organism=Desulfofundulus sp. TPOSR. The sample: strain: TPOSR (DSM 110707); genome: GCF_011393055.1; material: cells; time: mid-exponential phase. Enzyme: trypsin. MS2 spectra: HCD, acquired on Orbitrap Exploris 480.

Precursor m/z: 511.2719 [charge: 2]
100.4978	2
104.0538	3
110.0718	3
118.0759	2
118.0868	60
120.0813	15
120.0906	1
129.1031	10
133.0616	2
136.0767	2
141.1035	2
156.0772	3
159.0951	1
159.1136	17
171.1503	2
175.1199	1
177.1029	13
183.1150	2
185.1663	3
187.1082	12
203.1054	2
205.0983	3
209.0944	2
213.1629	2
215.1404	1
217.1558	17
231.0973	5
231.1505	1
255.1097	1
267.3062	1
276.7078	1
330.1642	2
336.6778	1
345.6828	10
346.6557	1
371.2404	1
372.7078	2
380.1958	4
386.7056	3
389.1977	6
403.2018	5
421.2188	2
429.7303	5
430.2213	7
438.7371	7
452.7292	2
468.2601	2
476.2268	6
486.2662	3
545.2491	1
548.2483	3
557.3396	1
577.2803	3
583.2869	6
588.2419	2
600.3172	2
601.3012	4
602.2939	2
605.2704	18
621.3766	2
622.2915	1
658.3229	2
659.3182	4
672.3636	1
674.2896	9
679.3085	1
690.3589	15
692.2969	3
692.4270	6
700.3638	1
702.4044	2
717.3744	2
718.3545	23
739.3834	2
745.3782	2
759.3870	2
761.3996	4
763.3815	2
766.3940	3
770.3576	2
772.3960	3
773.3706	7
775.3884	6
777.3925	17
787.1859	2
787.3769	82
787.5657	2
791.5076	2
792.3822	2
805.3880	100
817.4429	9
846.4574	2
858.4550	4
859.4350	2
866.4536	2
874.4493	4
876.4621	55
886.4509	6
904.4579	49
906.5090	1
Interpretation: GFDREISVV
Conf.: almost certain, 99%
Molecular formula: C45H72N12O15 | Calculated mass: 1020.5240 Da | Precursor error: +5.1 ppm | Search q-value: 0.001 | Source protein: Heat induced stress protein YflT (SAMN02745219_03046, A0A1M6L476) | Observed mass: 1020.529 Da | Residues the ladder does not order: G1-F2, D3-R4
Peak identities:
118.09 y1
217.16 y2
817.44 y7
205.10 b2
476.23 b4
605.27 b5
718.35 b6
805.39 b7
403.20 b7(2+)
904.46 b8
452.73 b8(2+)
588.24 b5-17
787.38 b7-18
886.45 b8-18
177.10 a2
690.36 a6
777.39 a7
876.46 a8
159.11 int(SV-28)
187.11 int(SV)
486.27 int(REIS)
548.25 int(FDRE)
120.08 immonium F